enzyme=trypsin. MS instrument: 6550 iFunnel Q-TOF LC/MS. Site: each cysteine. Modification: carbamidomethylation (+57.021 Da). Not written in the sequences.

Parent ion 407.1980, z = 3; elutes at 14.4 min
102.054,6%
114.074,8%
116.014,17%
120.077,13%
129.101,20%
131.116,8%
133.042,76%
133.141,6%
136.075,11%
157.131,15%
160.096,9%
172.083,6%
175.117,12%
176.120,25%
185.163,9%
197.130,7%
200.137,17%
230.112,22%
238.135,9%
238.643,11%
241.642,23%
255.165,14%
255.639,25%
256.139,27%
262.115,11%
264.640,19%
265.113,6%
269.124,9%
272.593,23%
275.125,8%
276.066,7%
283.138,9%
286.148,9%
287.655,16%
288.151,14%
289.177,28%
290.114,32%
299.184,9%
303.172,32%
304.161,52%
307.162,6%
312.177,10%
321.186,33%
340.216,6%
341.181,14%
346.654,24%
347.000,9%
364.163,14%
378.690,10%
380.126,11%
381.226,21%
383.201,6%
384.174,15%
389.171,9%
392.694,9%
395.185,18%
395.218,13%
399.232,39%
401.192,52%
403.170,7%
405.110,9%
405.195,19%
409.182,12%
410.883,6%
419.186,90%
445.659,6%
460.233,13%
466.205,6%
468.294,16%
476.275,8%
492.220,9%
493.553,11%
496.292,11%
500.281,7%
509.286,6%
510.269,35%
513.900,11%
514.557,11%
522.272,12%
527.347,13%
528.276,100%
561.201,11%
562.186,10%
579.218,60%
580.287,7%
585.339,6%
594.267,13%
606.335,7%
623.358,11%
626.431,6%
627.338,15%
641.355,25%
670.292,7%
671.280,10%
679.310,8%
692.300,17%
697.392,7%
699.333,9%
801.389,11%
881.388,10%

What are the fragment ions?
y1 +R at 175.117, y2 +E at 304.161, y3 +D at 419.186, y4 +C at 579.218, y4^2 at 290.114, y5 +L at 692.300, y5^2 at 346.654, b2 +ER at 286.148, b3 +L at 399.232, b4 +E at 528.276, b4^2 at 264.640, b5 +L at 641.355, b5^2 at 321.186, b6 +C at 801.389, b6^2 at 401.192, y4-H2O at 561.201, y4-NH3 at 562.186, b2-NH3 at 269.124, b3-H2O at 381.226, b4-H2O at 510.269, b4-H2O^2 at 255.639, b5-H2O at 623.358, b5-H2O^2 at 312.177, b6-NH3^2 at 392.694, a1 at 102.054, a4 at 500.281, int CD at 276.066, imm. C(cam) at 133.042

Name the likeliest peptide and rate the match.
ERLELCDER
Probability: 99%

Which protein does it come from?
Cytochrome b-c1 complex subunit 6, mitochondrial (UQCRH, P07919), residues 48 to 56.

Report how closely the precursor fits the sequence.
The calculated m/z is 407.1960, so the error is +4.8 ppm.

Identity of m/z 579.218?
The identity of the m/z 579.218 peak is y4: the last 4 residues (CDER), charge 1+.

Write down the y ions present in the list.
y1, y2, y3, y4 and y5.